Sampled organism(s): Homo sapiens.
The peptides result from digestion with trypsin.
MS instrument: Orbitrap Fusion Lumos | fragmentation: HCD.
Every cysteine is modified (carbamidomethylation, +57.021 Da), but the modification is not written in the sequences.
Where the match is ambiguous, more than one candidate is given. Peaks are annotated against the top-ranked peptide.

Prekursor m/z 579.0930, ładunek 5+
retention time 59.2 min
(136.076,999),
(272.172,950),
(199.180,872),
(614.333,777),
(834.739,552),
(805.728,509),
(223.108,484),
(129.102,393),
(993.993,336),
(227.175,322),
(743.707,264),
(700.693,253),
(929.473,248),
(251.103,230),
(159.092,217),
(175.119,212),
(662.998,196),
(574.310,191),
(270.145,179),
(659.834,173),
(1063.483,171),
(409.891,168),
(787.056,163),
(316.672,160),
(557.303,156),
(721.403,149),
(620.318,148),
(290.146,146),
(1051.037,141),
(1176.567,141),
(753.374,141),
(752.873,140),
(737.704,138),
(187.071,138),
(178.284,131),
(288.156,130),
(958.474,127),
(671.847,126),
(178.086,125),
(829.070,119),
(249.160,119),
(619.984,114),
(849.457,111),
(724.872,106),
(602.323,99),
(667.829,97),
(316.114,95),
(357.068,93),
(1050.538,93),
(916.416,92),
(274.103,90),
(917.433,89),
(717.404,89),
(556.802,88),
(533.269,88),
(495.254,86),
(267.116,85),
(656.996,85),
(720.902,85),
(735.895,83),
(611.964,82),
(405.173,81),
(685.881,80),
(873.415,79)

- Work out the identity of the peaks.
  175.119 -> y1 +R, 574.310 -> y4 +YHV, 958.474 -> y8, 614.333 -> y10^2 +LR, 409.891 -> y10^3, 671.847 -> y11^2 +D, 735.895 -> y12^2 +K, 849.457 -> y14^2 +NL, 929.473 -> y15^2 +C, 619.984 -> y15^3, 993.993 -> y16^2 +E, 662.998 -> y16^3, 1050.538 -> y17^2 +L, 700.693 -> y17^3, 743.707 -> y18^3 +E, 805.728 -> y20^3 +GE, 834.739 -> y21^3 +S, 227.175 -> b2 +II, 873.415 -> b22^3, 199.180 -> a2, 187.071 -> int(GE), 223.108 -> int(YS-28), 251.103 -> int(YS), 270.145 -> int(PAT), 274.103 -> int(SGE), 316.114 -> int(GEE), 136.076 -> immonium Y, 620.318 -> y15^3 iso1, 1051.037 -> y17^2 iso1

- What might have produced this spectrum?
  IIYSGEELECNLKDLRPATDYHVR
Estimated confidence: secure, 99%

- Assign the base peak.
  m/z 136.076 is identified as immonium Y, representing the immonium ion of tyrosine.